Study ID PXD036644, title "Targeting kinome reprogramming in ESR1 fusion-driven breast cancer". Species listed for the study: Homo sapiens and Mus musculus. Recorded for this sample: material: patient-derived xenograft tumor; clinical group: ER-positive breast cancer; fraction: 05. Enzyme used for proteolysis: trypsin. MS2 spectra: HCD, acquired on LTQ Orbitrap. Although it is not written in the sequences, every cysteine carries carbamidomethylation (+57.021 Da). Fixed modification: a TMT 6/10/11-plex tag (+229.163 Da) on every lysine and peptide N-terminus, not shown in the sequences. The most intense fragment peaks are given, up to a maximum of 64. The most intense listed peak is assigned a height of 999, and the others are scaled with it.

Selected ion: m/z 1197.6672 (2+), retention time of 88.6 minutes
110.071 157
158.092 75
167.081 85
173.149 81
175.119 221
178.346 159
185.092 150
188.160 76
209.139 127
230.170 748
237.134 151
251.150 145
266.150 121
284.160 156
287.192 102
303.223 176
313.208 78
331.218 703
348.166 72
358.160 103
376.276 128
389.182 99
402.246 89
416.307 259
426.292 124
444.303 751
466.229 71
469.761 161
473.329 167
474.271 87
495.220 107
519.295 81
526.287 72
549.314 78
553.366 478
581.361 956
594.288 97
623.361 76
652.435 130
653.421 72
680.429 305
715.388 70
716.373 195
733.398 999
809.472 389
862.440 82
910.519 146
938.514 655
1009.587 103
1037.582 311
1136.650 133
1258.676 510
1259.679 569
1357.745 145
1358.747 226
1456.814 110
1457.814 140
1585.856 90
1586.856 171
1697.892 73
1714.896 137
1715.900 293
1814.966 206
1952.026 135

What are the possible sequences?
TLHVEEVVPSVIEPSFGLGR
Confidence: 99%

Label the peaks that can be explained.
110.071	immonium H
158.092	y(1)-17
167.081	PS-18 internal
175.119	y(1)
185.092	PS internal
209.139	HV-28 internal
230.170	intact tag
237.134	HV internal
251.150	LH internal
266.150	VPS-18 internal
284.160	VPS internal
303.223	a(1)
331.218	b(1)
358.160	VEE internal
389.182	PSFG internal
402.246	y(4)
416.307	a(2)
426.292	b(2)-18
444.303	b(2)
495.220	HVEE internal
526.287	PSVIE internal
549.314	y(5)
553.366	a(3)
581.361	b(3)
652.435	a(4)
680.429	b(4)
715.388	y(7)-18
716.373	y(7)-17
733.398	y(7)
809.472	b(5)
862.440	y(8)
910.519	a(6)
938.514	b(6)
1009.587	a(7)
1037.582	b(7)
1136.650	b(8)
1258.676	y(12)
1259.679	y(12) M+1
1357.745	y(13)
1358.747	y(13) M+1
1456.814	y(14)
1457.814	y(14) M+1
1585.856	y(15)
1586.856	y(15) M+1
1714.896	y(16)

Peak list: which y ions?
y1, y4, y5, y7, y8, y12, y13, y14, y15 and y16.

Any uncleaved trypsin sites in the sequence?
No missed cleavages.

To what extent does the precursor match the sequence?
The error is +1.7 ppm, given a calculated m/z of 1197.6652.

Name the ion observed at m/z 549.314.
For m/z 549.314, the assignment is y(5): the last 5 residues (FGLGR), charge 1+.